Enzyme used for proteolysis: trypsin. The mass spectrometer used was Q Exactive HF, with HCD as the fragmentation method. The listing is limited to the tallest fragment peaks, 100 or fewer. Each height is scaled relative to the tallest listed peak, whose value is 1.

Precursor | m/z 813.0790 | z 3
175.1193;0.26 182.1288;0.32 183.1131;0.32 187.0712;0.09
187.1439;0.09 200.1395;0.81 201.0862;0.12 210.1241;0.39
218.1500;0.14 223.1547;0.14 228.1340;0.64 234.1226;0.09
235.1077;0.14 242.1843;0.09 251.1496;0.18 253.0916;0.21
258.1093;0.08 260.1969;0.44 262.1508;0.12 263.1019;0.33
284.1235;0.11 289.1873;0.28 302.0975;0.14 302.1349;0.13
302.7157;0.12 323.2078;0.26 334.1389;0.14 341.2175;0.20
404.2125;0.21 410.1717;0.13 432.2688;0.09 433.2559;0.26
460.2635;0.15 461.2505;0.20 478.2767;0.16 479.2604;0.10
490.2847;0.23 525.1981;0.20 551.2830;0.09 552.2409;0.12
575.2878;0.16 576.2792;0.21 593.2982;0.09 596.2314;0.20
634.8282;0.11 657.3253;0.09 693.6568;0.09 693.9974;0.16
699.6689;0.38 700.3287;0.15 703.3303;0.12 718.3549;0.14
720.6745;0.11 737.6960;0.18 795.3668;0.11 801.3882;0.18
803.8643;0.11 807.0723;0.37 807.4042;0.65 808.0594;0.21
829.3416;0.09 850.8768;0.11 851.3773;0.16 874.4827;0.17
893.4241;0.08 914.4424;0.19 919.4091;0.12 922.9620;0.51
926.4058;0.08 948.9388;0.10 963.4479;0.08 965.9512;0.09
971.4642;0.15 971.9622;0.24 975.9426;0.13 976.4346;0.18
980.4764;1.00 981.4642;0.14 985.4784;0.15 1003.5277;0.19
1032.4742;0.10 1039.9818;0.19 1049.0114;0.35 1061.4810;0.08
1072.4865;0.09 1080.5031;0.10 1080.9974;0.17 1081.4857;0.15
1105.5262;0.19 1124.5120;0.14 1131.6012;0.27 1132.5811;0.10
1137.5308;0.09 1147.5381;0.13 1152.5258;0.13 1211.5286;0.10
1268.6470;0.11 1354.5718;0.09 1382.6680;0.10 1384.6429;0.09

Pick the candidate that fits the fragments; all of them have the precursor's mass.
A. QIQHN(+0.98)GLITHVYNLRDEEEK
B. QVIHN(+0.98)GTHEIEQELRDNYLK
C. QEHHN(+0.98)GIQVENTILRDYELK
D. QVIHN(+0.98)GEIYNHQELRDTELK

Answer: D
Match counts for b and y ions: 0 for A, 9 for B, 2 for C and 15 for D.

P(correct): 0.99
Fragment ions: 187.0712 (int. GE) | 200.1395 (a2) | 210.1241 (b2-H2O) | 223.1547 (int. IH-CO) | 228.1340 (b2) | 242.1843 (y2-H2O) | 251.1496 (int. IH) | 253.0916 (int. HN(+0.98)) | 258.1093 (int. QE) | 260.1969 (y2) | 302.0975 (int. N(+0.98)GE) | 323.2078 (b3-H2O) | 341.2175 (b3) | 460.2635 (b4-H2O) | 461.2505 (b4-NH3) | 478.2767 (b4) | 490.2847 (y4) | 575.2878 (b5-H2O) | 576.2792 (b5-NH3) | 593.2982 (b5) | 634.8282 (y10++) | 699.6689 (y17+++) | 807.0723 (p-H2O+++) | 807.4042 (p-NH3+++) | 874.4827 (y7) | 914.4424 (y15-NH3++) | 922.9620 (y15++) | 965.9512 (b16-NH3++) | 971.4642 (y16-H2O++) | 971.9622 (y16-NH3++) | 980.4764 (y16++) | 1003.5277 (y8) | 1039.9818 (y17-H2O++) | 1049.0114 (y17++) | 1080.5031 (b18-H2O++) | 1080.9974 (b18-NH3++) | 1105.5262 (y18++) | 1131.6012 (y9) | 1137.5308 (b19-NH3++) | 1152.5258 (b10-NH3) | 1268.6470 (y10)